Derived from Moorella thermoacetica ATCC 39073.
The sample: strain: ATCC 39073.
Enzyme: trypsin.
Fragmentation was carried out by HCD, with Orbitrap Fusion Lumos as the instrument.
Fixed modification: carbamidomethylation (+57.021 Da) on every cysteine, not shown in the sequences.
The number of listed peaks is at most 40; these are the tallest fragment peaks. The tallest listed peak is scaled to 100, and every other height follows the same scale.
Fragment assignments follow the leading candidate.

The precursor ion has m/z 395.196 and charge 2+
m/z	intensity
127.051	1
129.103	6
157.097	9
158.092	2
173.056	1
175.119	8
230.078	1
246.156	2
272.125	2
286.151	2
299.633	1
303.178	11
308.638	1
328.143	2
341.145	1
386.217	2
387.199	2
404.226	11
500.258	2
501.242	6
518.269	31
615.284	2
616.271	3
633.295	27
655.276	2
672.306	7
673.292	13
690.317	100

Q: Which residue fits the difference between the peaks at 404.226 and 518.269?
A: Delta = 114.043; match: asparagine (N) (residue mass 114.043).

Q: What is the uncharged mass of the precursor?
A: Taking the proton mass 1.00728 off the m/z and then multiplying by 2 gives 788.377 Da.

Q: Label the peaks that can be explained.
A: 175.12 y1, 246.16 y2, 303.18 y3, 404.23 y4, 518.27 y5, 633.30 y6, 690.32 y7, 157.10 b2, 272.13 b3, 158.09 y1-NH3, 286.15 y3-NH3, 386.22 y4-H2O, 387.20 y4-NH3, 500.26 y5-H2O, 501.24 y5-NH3, 616.27 y6-NH3, 308.64 y6-NH3++, 672.31 y7-H2O, 673.29 y7-NH3, 129.10 a2, 173.06 int(GD), 230.08 int(DN)

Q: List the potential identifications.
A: VGDNTGAR (prob. 0.99)